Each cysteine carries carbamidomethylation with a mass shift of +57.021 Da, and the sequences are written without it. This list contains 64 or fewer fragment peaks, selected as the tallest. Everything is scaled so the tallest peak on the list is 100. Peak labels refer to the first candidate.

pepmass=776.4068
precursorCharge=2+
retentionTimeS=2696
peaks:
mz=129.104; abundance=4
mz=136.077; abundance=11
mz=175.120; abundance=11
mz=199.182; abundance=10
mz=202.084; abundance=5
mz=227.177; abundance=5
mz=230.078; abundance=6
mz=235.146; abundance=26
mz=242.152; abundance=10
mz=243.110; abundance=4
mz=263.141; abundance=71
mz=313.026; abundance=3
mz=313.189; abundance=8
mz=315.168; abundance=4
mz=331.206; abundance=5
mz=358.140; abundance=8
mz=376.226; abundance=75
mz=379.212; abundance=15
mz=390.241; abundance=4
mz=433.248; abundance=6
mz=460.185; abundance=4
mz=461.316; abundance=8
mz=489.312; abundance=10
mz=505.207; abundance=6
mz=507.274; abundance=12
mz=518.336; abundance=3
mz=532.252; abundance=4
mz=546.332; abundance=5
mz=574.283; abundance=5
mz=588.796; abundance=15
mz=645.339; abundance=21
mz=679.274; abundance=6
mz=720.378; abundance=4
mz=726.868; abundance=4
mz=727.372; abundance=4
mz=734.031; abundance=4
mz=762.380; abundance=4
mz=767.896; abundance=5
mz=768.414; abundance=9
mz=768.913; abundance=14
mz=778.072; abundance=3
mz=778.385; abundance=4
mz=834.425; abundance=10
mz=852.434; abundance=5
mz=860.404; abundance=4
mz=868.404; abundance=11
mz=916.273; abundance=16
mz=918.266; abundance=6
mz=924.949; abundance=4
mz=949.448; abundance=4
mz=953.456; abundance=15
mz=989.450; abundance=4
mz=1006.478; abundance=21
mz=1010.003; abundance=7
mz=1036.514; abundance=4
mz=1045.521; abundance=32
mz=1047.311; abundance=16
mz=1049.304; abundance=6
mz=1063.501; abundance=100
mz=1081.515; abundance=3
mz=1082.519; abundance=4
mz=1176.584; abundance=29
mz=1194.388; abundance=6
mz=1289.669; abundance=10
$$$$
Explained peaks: 175.120 y1 +R; 379.212 y3 +GF; 507.274 y4 +Q; 720.378 y6 +NV; 834.425 y7 +N; 949.448 y8 +D; 1006.478 y9 +G; 1063.501 y10 +G; 532.252 y10++; 1176.584 y11 +I; 588.796 y11++; 1289.669 y12 +L; 645.339 y12++; 726.868 y13++ +Y; 263.141 b2 +VY; 376.226 b3 +L; 489.312 b4 +I; 546.332 b5 +G; 989.450 y9-NH3; 235.146 a2; 461.316 a4; 518.336 a5; 767.896 precursor-NH3++; 199.182 int LI-CO; 202.084 int DN-CO; 227.177 int LI; 230.078 int DN; 390.241 int YLI; 136.077 imm. Y; 727.372 y13++ 13C
Proposed peptides:
1. VYLIGGDNNVQGFR: 99%
Mods: none; Elemental formula: C69H106N20O21; Precursor mass error: +9.6 ppm; Matched intensity: 67%; Cleavages seen: 11 of 13; Protein match: Kelch-like protein 22 (KLHL22, Q53GT1); Position in protein: 351-364; Organism: Homo sapiens; Measured neutral mass: 1550.799 Da; Residues the ladder does not order: N9-V10, G12-F13

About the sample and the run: Taxon: Homo sapiens. Precursors were fragmented using HCD.